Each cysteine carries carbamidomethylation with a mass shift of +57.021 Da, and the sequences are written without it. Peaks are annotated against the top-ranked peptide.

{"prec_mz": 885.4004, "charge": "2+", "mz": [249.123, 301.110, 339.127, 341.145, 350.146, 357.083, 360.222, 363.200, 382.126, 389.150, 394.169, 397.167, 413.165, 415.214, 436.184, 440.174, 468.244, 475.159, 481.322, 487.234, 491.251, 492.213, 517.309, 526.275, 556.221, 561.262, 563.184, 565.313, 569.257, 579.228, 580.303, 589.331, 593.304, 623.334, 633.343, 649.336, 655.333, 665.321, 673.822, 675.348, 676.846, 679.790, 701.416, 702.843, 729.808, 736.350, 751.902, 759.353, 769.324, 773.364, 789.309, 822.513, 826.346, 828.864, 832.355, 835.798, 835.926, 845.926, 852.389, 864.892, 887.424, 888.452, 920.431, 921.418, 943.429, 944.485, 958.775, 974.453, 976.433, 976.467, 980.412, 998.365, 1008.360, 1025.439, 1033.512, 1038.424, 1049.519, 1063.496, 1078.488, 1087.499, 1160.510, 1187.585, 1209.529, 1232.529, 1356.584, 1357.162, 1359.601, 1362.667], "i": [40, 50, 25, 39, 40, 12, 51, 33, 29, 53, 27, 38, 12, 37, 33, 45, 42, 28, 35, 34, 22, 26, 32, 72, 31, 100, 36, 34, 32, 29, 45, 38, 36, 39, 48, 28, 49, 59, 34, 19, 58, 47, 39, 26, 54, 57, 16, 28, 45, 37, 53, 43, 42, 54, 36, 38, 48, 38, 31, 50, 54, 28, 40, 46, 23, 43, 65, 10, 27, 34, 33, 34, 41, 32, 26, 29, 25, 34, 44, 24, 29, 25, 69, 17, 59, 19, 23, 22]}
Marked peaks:
561.26: b_5
1209.53: y_10
1356.58: y_11
301.11: b_3
1078.49: y_9
920.43: y_7
397.17: b_4-NH3
832.36: b_8-H2O
487.23: y_8-H2O 2+
517.31: y_4
974.45: y_8-NH3
Likeliest peptide: DGQIFMSACQDQTIR
Confidence: highly likely, 90%
Calculated mass: 1768.7873 Da
Precursor mass error: -0.6 ppm
Protein match: DDB1- and CUL4-associated factor 11 (Dcaf11, Q91VU6)
Protein's organism: Mus musculus
Precursor neutral mass: 1768.786 Da

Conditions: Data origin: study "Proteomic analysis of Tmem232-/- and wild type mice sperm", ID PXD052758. The sample derives from Mus musculus. Sample details: material: sperm from caudal epididymis; time: 8 weeks old; multiplexed genotypes: Tmem232 knockout and wild type. The proteins were cleaved with trypsin. MS/MS acquired on timsTOF Pro. These are deconvoluted peaks, so an ion of higher charge, the precursor included, can appear at its 1+ m/z.